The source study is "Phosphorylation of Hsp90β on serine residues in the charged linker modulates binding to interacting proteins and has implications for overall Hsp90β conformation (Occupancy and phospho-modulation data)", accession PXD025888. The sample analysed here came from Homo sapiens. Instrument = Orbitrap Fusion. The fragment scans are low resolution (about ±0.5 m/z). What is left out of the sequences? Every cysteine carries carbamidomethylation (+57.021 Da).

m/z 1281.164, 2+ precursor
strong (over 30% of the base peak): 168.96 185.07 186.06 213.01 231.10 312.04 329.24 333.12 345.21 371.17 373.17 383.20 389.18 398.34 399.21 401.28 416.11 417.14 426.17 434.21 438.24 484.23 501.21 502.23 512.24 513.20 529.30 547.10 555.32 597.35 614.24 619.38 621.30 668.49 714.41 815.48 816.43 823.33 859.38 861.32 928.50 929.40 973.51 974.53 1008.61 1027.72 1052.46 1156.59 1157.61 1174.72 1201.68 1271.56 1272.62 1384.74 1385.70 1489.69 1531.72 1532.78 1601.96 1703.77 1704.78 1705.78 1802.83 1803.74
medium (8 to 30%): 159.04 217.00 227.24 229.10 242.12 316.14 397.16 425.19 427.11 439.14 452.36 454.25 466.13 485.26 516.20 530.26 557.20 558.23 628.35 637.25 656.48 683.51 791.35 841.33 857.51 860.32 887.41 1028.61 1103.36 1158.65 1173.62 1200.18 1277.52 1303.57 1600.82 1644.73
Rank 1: ANFTLPDVGDFLDEVLFIELQR[+10.0083]
Estimated confidence: very strong
Next best: nothing close
Modifications: a heavy SILAC label on R22 | Molecular formula: C112[13C]6H179N23[15N]4O36 | Intensity explained: 35% | From protein: Heterogeneous nuclear ribonucleoprotein U-like protein 1 (HNRNPUL1, Q9BUJ2) | Taxon: Homo sapiens | Observed mass: 2560.313 Da | Stretches of unproven order: A1-N2, P6-D7, G9-D10, L20-Q21
Marked peaks: 168.96 -> b2-NH3, 185.07 -> y1, 186.06 -> b2, 316.14 -> b3-NH3, 333.12 -> b3, 416.11 -> b4-H2O, 426.17 -> y3, 434.21 -> b4, 529.30 -> b5-H2O, 547.10 -> b5, 555.32 -> y4, 668.49 -> y5, 815.48 -> y6, 816.43 -> y6 13C, 841.33 -> b8-NH3, 887.41 -> a9, 928.50 -> y7, 1027.72 -> y8, 1028.61 -> y8 13C, 1156.59 -> y9, 1157.61 -> y9 13C, 1271.56 -> y10, 1384.74 -> y11, 1531.72 -> y12, 1703.77 -> y14, 1704.78 -> y14 13C, 1802.83 -> y15, 1803.74 -> y15 13C